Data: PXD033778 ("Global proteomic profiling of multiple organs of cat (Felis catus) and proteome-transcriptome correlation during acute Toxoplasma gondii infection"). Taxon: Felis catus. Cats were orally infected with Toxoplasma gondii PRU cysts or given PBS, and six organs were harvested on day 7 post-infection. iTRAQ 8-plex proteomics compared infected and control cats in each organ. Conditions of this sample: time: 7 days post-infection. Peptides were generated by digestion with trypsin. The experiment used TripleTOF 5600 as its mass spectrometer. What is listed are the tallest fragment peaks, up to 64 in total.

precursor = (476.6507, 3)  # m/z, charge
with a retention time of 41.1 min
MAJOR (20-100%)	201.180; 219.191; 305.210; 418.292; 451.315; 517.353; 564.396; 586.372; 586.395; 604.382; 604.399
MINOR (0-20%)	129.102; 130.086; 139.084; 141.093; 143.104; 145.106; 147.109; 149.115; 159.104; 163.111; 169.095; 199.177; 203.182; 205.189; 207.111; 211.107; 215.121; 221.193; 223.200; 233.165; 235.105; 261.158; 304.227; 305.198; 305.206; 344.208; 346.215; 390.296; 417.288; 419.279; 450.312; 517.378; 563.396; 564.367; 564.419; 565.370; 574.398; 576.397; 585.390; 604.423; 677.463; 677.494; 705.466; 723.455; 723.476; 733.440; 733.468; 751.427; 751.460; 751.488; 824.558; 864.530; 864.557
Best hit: (+304.21)-IVSFLLK(+304.21) - tentative / (+304.21)-LVSFLLK(+304.21) - tentative
Measured neutral mass: 1426.930 Da
Marked peaks for the leading candidate: 451.315 [y1] | 564.396 [y2] | 677.494 [y3] | 824.558 [y4] | 418.292 [b1] | 604.399 [b3] | 751.460 [b4] | 864.557 [b5] | 586.395 [b3-H2O] | 733.468 [b4-H2O] | 390.296 [a1] | 576.397 [a3] | 305.210 [tag ion]